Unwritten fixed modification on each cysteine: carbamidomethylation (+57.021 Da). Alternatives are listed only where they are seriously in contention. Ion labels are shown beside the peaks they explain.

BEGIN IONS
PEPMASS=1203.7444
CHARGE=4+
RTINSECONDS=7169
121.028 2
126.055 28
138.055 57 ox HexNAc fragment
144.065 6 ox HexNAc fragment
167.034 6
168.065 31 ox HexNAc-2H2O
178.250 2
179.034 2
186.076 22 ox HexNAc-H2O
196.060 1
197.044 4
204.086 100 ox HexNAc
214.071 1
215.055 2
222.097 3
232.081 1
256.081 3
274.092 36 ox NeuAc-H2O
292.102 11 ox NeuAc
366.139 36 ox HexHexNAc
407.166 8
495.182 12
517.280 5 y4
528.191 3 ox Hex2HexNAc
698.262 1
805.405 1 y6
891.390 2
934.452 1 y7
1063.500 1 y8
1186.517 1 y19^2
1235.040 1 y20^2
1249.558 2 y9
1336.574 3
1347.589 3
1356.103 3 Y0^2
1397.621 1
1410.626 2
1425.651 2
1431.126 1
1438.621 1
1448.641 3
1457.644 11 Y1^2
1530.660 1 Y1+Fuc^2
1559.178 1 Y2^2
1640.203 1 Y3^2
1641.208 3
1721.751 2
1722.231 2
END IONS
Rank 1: ELPGVCN(HexNAc5Hex4Fuc1NeuAc1)ETM(ox)MALWEECKPCLK (highly likely, 90%)
PTMs: an N-glycan of composition HexNAc5Hex4Fuc1NeuAc1 on N7 and oxidation on M10
Monoisotopic mass: 4810.9548 Da
Mass error: -1.3 ppm
Backbone bonds with an ion: 7 of 21
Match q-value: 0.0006
Protein: Clusterin (CLU, P10909)
Observed mass: 4810.948 Da
Order not shown by the fragments: E1-L2, G4-L13, C17-K18, P19-K22

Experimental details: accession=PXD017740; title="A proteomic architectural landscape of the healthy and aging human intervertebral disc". Sample: Homo sapiens. The sample: material: intervertebral disc; extract: 4M guanidine hydrochloride extract, tryptic peptides; fraction: high pH reversed-phase fraction 2. The digestion used trypsin. Fragmentation: HCD; instrument: Orbitrap Fusion Lumos.